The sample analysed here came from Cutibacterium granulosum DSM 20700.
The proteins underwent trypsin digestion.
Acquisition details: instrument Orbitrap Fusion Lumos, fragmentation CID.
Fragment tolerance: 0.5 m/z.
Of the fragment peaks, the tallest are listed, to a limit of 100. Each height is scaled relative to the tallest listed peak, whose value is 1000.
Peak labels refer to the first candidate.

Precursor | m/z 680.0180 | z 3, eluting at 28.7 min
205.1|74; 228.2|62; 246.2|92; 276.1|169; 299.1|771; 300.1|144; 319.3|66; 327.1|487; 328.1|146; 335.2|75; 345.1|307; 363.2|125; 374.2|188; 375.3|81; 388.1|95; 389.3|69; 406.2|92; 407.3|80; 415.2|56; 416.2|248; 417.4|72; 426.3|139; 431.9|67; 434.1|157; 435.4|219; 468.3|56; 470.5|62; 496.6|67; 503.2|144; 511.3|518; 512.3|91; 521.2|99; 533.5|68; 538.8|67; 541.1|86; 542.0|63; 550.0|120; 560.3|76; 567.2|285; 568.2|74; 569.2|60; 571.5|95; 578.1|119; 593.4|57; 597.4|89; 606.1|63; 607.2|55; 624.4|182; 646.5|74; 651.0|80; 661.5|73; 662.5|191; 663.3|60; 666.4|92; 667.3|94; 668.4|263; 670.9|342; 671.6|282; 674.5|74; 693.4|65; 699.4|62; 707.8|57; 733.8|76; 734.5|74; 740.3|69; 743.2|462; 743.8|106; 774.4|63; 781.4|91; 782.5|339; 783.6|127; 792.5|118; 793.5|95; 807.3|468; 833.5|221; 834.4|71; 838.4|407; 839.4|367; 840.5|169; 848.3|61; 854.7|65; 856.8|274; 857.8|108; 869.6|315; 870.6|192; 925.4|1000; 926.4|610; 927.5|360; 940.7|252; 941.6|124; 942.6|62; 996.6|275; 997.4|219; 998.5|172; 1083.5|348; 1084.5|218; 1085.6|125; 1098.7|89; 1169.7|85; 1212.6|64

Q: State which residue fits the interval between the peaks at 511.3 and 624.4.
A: They sit 113.1 apart, and that matches leucine or isoleucine (L/I) (residue mass 113.1).

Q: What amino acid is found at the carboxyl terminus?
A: Arginine [R].

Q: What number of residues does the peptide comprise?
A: Length: 19 residues.

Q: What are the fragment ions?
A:
246.2,y(2)
374.2,y(3)
511.3,y(4)
624.4,y(5)
782.5,y(7)
869.6,y(8)
435.4,y(8)++
743.2,y(15)++
807.3,y(16)++
856.8,y(17)++
571.5,y(17)+++
327.1,b(2)
426.3,b(3)
740.3,b(6)
1169.7,b(11)
228.2,y(2)-H2O
299.1,a(2)
550.0,b(10)++ or y(11)++
940.7,y(9) or b(8)
1098.7,y(11) or b(10)
512.3,y(4) iso1
783.6,y(7) iso1
870.6,y(8) iso1

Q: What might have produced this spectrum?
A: YYVKGEISSAASTGLHQAR - 99%

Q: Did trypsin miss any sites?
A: 1 altogether: after K4.

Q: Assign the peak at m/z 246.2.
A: m/z 246.2 represents y(2), namely the last 2 residues (AR), charge 1+.

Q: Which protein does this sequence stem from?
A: 2-oxoisovalerate dehydrogenase (L860_12795, A0A9X5LRG9), residues 182 to 200; number of other genes with the same peptide: 2.

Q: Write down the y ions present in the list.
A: y2, y3, y4, y5, y7, y8, y15, y16 and y17.